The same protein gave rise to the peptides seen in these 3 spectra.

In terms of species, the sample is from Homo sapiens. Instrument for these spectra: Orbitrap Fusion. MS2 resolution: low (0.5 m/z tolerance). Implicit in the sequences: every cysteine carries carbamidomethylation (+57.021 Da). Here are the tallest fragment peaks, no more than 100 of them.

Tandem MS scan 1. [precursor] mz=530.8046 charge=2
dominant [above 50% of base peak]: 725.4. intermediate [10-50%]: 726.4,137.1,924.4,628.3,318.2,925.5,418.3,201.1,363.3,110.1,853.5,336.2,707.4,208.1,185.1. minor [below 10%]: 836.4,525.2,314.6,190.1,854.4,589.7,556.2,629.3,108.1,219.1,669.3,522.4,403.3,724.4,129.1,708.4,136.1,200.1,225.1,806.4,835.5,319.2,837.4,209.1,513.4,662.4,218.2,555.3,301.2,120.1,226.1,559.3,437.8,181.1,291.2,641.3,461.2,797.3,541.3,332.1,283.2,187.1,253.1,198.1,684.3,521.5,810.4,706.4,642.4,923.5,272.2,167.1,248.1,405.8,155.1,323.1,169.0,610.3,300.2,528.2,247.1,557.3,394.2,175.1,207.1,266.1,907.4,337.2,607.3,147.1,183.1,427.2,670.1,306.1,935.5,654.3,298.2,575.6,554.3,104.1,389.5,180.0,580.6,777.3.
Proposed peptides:
1) K(+8.01)AQPPQAFR(+10.01), probability 99%
Fragment matches: {"immonium F": 120.1, "y1-H2O": 167.1, "y1": 185.1, "b2-H2O": 190.1, "b2": 208.1, "y5++": 314.6, "b3-H2O": 318.2, "y2": 332.1, "b3": 336.2, "y6++": 363.3, "y3": 403.3, "y5": 628.3, "y5 iso1": 629.3, "y6-H2O": 707.4, "y6": 725.4, "y6 iso1": 726.4, "y7-NH3": 836.4, "y7-NH3 iso1": 837.4, "y7": 853.5, "y7 iso1": 854.4, "y8": 924.4, "y8 iso1": 925.5}

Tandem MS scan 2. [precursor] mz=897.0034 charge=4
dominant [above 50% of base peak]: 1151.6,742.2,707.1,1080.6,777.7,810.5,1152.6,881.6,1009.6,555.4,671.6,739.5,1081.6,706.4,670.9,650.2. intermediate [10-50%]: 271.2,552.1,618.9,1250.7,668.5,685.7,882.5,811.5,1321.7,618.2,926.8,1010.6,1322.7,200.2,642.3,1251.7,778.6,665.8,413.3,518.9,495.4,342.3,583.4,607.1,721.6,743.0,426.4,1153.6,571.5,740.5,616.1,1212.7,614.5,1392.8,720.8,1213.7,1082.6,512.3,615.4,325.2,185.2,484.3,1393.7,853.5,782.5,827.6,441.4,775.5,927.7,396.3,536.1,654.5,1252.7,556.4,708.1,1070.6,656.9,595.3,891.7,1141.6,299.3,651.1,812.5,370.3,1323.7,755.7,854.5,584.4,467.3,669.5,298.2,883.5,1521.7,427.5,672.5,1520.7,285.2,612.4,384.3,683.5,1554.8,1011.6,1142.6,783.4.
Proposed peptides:
1) LPVSLAGHPVVAAQAAAVQAAAAQAAVAAQAAALEQLR(+10.01), probability 99%
Fragment matches: {"y1": 185.2, "y2": 298.2, "y6++": 370.3, "y3": 426.4, "y8++": 441.4, "b11++": 536.1, "y4": 555.4, "y4 iso1": 556.4, "b12++": 571.5, "b13++": 607.1, "y5": 668.5, "y5 iso1": 669.5, "b14++": 670.9, "b15++": 706.4, "y6": 739.5, "y6 iso1": 740.5, "b16++": 742.2, "b8": 775.5, "b17++": 777.7, "y7": 810.5, "y7 iso1": 811.5, "y8": 881.6, "y8 iso1": 882.5, "b20++": 926.8, "y9": 1009.6, "y9 iso1": 1010.6, "b11": 1070.6, "y10": 1080.6, "y10 iso1": 1081.6, "b12": 1141.6, "b12 iso1": 1142.6, "y11": 1151.6, "y11 iso1": 1152.6, "b13": 1212.7, "b13 iso1": 1213.7, "y12": 1250.7, "y12 iso1": 1251.7, "y13": 1321.7, "y13 iso1": 1322.7, "y14": 1392.8, "y14 iso1": 1393.7, "y15": 1520.7, "y15 iso1": 1521.7}

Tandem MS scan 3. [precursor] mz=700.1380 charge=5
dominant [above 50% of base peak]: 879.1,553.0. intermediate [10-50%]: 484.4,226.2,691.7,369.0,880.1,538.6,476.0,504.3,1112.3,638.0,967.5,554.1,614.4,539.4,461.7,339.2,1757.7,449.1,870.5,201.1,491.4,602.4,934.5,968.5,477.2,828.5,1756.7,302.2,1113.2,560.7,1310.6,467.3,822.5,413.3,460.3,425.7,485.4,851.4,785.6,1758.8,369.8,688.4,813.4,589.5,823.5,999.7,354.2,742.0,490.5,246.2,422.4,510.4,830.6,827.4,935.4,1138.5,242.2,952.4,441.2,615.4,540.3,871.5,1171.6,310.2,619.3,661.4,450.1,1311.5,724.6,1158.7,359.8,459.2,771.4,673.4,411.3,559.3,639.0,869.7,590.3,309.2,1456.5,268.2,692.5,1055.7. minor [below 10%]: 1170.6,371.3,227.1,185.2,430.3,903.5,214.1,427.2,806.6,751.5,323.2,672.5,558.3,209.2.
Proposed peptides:
1) PGPGPAHPGGAAHVAPQLQPPDHGDWTYEEQFK(+8.01), probability 99%
Fragment matches: {"y2": 302.2, "b4": 309.2, "b10++ or y3-NH3": 413.3, "y3": 430.3, "b6-H2O": 459.2, "b12++": 484.4, "b18+++": 538.6, "b13++": 553.0, "y4": 559.3, "b14++": 602.4, "b7": 614.4, "b7 iso1": 615.4, "b15++": 638.0, "y5": 688.4, "y6": 851.4, "y14++": 879.1, "y7": 952.4, "b12": 967.5, "b12 iso1": 968.5, "y16++": 999.7, "y18++": 1112.3, "y8": 1138.5, "y10": 1310.6, "y10 iso1": 1311.5, "y14": 1756.7, "y14 iso1": 1757.7}

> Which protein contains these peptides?
AT-rich interactive domain-containing protein 3A (ARID3A, Q99856).

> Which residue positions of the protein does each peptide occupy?
KAQPPQAFR (176-184), PGPGPAHPGGAAHVAPQLQPPDHGDWTYEEQFK (198-230), LPVSLAGHPVVAAQAAAVQAAAAQAAVAAQAAALEQLR (413-450).

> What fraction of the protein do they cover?
Coverage by residue: 80 of 593 (13%).